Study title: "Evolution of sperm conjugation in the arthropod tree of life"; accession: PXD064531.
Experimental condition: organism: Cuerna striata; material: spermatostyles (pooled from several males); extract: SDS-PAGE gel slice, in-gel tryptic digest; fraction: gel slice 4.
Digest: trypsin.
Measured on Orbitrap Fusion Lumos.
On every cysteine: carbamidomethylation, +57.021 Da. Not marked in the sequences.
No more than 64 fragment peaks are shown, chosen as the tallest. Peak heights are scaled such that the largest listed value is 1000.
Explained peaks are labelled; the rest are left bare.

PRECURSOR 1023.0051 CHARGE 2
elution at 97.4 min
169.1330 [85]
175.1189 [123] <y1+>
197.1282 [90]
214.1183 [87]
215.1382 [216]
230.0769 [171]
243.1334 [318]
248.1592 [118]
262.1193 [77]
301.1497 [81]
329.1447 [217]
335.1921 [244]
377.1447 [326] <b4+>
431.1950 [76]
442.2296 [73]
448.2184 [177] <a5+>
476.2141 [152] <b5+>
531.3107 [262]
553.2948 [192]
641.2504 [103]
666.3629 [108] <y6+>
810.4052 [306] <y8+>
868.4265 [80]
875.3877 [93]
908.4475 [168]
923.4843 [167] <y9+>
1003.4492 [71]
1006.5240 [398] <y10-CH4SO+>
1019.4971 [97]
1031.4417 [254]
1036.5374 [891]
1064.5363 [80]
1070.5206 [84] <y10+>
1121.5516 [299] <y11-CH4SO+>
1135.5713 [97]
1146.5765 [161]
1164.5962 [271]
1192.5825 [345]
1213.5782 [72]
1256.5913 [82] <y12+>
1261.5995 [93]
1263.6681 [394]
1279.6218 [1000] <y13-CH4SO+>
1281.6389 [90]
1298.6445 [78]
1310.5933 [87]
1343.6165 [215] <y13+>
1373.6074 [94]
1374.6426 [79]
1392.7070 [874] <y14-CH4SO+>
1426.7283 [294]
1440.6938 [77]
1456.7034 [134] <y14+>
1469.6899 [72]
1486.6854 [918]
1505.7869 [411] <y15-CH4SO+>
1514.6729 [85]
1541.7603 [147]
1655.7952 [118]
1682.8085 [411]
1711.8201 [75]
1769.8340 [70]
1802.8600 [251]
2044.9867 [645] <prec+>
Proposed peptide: FDGGVILSADM[+15.9949]LGSYGSLAR
Certainty: 90%
Also possible: none found
PTMs: oxidation on M11
Explained intensity: 39%
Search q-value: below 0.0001
Measured neutral mass: 2043.996 Da
Order taken from the database: F1-G4, A9-D10, G13-S14, Y15-A19